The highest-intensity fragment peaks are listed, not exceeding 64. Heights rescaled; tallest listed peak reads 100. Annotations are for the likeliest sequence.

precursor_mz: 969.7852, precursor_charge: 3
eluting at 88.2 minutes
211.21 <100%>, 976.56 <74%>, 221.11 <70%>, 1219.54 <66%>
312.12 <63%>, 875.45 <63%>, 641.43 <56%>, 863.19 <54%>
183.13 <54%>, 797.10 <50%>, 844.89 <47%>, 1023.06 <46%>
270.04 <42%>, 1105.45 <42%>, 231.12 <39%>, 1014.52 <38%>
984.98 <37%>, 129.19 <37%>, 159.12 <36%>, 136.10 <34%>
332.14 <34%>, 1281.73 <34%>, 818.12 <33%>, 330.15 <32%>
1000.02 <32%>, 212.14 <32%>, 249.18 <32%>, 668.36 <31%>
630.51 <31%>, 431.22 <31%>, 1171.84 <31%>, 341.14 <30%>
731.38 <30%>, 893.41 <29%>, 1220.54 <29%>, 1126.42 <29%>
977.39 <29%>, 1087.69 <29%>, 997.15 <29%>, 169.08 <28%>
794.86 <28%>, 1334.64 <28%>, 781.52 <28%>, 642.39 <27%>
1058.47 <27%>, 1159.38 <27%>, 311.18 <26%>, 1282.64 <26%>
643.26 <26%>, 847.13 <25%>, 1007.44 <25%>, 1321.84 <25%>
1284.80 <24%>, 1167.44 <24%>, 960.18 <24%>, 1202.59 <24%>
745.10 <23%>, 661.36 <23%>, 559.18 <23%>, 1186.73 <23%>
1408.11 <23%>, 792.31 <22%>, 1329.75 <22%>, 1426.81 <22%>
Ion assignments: {"341.14": "y3-H2O", "559.18": "y5", "630.51": "y6", "731.38": "y7", "844.89": "b16^2+", "863.19": "b8", "875.45": "y9", "960.18": "b9", "976.56": "y10", "977.39": "y10 isotope", "1023.06": "y20^2+", "1105.45": "y11", "1202.59": "y12-NH3", "1219.54": "y12", "1220.54": "y12 isotope"}
Best match: SDSDDDDLPNVTLDSVNETGSTALSIAR (90%)
Modified residues: none
Precursor error: +2.5 ppm
Bond coverage: 9 of 27
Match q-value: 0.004
Species: Mus musculus
Order not shown by the fragments: S1-L8, N10-V16, G20-S21, L24-R28

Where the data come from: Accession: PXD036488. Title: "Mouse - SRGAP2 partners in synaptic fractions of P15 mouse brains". The origin of the sample is Mus musculus. The sample: strain: Swiss; material: brain synaptic membrane fraction; time: postnatal day 15; extract: co-immunoprecipitation, on-bead tryptic digest. Digestion of the proteins employed trypsin. Run on Orbitrap Fusion, fragmented with HCD. The fragment scans are low resolution (about ±0.5 m/z).